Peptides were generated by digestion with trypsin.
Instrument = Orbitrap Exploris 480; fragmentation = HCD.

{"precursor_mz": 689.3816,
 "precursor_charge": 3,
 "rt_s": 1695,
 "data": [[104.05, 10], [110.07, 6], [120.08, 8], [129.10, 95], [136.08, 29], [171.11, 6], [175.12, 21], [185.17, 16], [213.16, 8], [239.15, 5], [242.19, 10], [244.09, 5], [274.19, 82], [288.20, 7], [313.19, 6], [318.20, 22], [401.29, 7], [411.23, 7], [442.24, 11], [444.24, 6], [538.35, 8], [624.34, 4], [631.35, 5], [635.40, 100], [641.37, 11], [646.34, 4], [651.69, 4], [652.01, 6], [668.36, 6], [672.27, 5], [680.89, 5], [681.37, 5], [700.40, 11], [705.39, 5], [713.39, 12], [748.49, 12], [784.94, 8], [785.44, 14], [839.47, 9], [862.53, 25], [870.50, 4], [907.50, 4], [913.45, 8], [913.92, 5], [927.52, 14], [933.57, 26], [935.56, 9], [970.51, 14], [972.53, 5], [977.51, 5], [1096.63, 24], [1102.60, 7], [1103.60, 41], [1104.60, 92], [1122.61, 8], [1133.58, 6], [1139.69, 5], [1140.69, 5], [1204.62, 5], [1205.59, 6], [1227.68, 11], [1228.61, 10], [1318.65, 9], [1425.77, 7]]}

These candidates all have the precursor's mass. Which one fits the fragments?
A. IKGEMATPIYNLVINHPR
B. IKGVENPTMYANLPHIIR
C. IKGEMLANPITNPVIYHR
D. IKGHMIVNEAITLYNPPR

Pick B, IKGVENPTMYANLPHIIR.

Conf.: 98%
Assignments:
immonium M 104.05
immonium H 110.07
immonium Y 136.08
y1 175.12
b2 242.19
internal EN 244.09
y2 288.20
y5++ 318.20
y3 401.29
b8-H2O++ 411.23
y4 538.35
b6-NH3 624.34
y5 635.40
b6 641.37
y17+++ 651.69
y12++ 713.39
y6 748.49
b8 839.47
y7 862.53
y8 933.57
b9 970.51
y9 1096.63
b10 1133.58
b11 1204.62
y10 1227.68
b12 1318.65
y12 1425.77